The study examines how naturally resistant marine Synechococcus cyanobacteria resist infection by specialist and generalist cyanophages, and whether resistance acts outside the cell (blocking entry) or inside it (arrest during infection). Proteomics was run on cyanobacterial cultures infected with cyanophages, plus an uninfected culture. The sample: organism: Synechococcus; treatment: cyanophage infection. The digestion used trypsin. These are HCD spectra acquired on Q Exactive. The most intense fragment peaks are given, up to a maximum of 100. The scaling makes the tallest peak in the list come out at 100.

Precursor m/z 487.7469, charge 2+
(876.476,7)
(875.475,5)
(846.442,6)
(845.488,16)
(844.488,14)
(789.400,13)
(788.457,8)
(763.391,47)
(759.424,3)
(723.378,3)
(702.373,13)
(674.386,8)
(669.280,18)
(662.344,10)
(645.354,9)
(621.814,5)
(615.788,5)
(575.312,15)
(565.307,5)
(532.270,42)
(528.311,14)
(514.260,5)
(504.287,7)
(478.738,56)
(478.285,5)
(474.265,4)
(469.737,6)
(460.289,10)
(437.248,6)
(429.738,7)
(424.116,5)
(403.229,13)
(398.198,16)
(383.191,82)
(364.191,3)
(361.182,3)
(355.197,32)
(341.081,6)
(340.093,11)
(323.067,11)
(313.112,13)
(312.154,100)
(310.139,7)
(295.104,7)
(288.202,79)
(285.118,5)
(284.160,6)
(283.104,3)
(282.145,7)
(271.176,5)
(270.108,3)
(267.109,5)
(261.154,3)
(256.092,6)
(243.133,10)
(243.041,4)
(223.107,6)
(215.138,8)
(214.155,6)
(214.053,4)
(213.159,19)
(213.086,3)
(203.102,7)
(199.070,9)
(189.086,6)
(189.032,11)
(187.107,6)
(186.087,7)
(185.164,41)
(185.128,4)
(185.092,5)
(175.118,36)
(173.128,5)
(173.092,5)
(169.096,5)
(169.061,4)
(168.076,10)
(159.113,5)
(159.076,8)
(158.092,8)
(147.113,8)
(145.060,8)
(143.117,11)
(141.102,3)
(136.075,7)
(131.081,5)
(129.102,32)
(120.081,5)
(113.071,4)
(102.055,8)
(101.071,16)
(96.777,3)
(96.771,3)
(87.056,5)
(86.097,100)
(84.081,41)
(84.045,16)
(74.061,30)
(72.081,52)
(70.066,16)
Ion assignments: y1 +R (175.118) | y2 +L (288.202) | y3 +D (403.229) | y4 +E (532.270) | y5 +I (645.354) | y6 +G (702.373) | y7 +S (789.400) | b2 +QG (186.087) | y2-17 (271.176) | y4-18 (514.260) | b2-18 (168.076) | b2-17 (169.061) | b3-17 (256.092) | b4-17 (313.112) | b7-18 (669.280) | a1 (101.071) | a2 (158.092) | precursor-18^2 (478.738) | imm. E-18 (84.045) | imm. L/I (86.097) | imm. E (102.055)
Best match: QGSGIEDLR, probability 0.99
Modified residues: none
Formula: C39H67N13O16
Precursor error: -3.7 ppm
Bonds covered: 7 of 8
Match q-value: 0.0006
Measured neutral mass: 973.479 Da